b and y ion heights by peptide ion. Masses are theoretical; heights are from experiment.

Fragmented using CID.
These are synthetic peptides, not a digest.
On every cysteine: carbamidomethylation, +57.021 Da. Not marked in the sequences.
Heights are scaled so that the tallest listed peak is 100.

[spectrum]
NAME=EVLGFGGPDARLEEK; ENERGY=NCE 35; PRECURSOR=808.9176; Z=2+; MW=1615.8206
peak_mz	Rel. Int. [%]	ion
745.420	100.0	y6
694.862	93.5	y13++
1071.543	71.0	y10
638.320	59.4	y12++
1341.680	38.5	b13
1014.521	31.1	y9
744.396	27.3	y14++
1275.633	25.0	y12
872.415	24.2	b9
957.500	22.0	y8
518.282	16.7	y4
609.809	16.5	y11++
1470.722	15.5	b14
1218.611	12.3	y11
276.155	8.8	y2
536.275	8.3	y10++
674.383	8.2	y5
943.452	7.4	b10
546.292	7.3	b5
1099.553	6.3	b11
660.335	4.8	b7
1212.637	4.8	b12
735.865	4.5	b14++
1388.717	4.2	y13
507.764	4.2	y9++
399.224	3.4	b4
603.314	3.3	b6
860.447	3.2	y7
405.198	2.2	y3
479.254	1.6	y8++
671.344	1.6	b13++
229.118	1.0	b2
342.202	0.9	b3
606.822	0.8	b12++
1487.785	0.7	y14
757.388	0.6	b8

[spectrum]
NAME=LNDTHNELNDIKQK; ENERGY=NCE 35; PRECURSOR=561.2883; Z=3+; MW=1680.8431
peak_mz	Rel. Int. [%]	ion
727.865	100.0	y12++
551.299	46.3	y9++
784.887	37.1	y13++
670.352	33.8	y11++
429.756	19.3	y7++
619.828	17.5	y10++
745.420	17.3	y6
768.376	15.0	b13++
526.244	13.0	b9++
516.350	11.1	y4
824.353	11.1	b7
469.222	10.9	b8++
631.377	9.4	y5
403.266	8.3	y3
228.134	8.1	b2
583.757	7.5	b10++
704.347	6.6	b12++
412.680	6.3	b7++
343.161	5.5	b3
373.214	5.1	y6++
937.437	5.0	b8
858.504	4.2	y7
444.209	3.8	b4
1279.591	3.4	b11
275.171	3.2	y2
1166.507	2.9	b10
316.192	2.7	y5++
581.268	2.2	b5
291.138	1.4	b5++
640.299	1.2	b11++
1051.480	0.9	b9
348.159	0.8	b6++
1101.590	0.8	y9
987.547	0.4	y8
202.137	0.3	y3++
1238.649	0.1	y10

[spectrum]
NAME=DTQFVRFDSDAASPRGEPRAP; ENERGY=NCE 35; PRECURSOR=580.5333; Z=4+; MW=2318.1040
peak_mz	Rel. Int. [%]	ion
659.641	100.0	b18+++
701.684	65.4	y19+++
609.975	38.1	y17+++
655.826	21.1	y13++
519.278	16.6	y10++
554.797	12.6	y11++
612.310	9.7	y12++
483.759	8.4	y9++
548.757	7.5	b9++
440.243	6.7	y8++
440.262	6.7	y4
735.354	6.7	b20+++
735.366	6.7	y20+++
505.241	6.3	b8++
569.304	5.3	y5
492.209	4.9	b4
713.339	4.7	y14++
565.269	3.9	b15+++
606.270	3.7	b10++
217.082	3.0	b2
345.140	2.8	b3
437.553	2.7	y13+++
641.789	2.5	b11++
747.378	2.5	b6
374.193	2.4	b6++
591.277	2.3	b5
677.307	1.9	b12++
475.895	1.4	y14+++
627.290	1.3	b17+++
711.675	1.1	b19+++
343.209	1.1	y3
1009.474	0.6	b8
370.200	0.6	y11+++
894.447	0.5	b7
408.542	0.3	y12+++
1096.506	0.2	b9
187.108	0.2	y2
914.458	0.2	y17++
879.480	0.2	y8
782.427	0.2	y7
293.831	0.1	y8+++
261.480	0.1	y7+++
172.108	0.1	y3++
322.842	0.1	y9+++
940.432	0.1	b17++
847.400	0.1	b15++
584.276	0.1	b16+++
1102.528	0.1	b20++
1102.546	0.1	y20++
1211.533	0.1	b10
1282.570	0.1	b11